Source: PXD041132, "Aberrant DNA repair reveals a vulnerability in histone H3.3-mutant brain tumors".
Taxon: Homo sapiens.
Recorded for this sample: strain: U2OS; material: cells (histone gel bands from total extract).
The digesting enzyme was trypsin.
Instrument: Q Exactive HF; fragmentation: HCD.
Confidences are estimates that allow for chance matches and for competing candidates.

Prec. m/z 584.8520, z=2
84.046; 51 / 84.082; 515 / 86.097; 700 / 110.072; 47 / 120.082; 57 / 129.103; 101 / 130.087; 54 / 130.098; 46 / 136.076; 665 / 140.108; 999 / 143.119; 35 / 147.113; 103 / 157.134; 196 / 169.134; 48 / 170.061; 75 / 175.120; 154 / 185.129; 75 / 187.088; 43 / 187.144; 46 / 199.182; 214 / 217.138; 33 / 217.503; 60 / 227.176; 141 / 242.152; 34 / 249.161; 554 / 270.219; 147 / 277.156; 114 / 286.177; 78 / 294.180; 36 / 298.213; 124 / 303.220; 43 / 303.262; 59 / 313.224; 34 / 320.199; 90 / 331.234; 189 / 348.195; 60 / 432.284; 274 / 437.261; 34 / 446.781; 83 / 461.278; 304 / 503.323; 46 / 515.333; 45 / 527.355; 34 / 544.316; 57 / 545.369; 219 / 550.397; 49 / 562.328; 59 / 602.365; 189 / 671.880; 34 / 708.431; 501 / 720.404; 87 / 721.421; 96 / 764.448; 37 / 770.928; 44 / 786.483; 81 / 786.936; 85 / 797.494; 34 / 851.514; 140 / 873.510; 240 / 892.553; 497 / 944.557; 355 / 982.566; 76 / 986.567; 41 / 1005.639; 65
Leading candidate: YLK(prop)YLTK(prop)K 90%
Modifications: propionylation on K3 and propionylation on K7; Formula: C58H93N11O14; Calculated monoisotopic mass: 1167.6903 Da; Precursor mass error: -0.8 ppm; Matched intensity: 58%; Backbone bonds with an ion: 7 of 7; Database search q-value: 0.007; Neutral mass: 1167.689 Da; Order taken from the database: none
What each peak is:
y1 147.113
y2 331.234
y3 432.284
y4 545.369
y5 708.431
y6 892.553
y6(2+) 446.781
y7 1005.639
y7(2+) 503.323
b2 277.156
b3 461.278
y1-18 129.103
y1-17 130.087
y2-18 313.224
y4-18 527.355
b5-17 720.404
a2 249.161
int. LK(prop)-28 270.219
int. TK(prop) 286.177
int. LK(prop) 298.213
int. K(prop)Y-28 320.199
int. K(prop)Y 348.195
int. K(prop)YLT 562.328
imm(K-17) 84.082
imm(L/I) 86.097
imm(Y) 136.076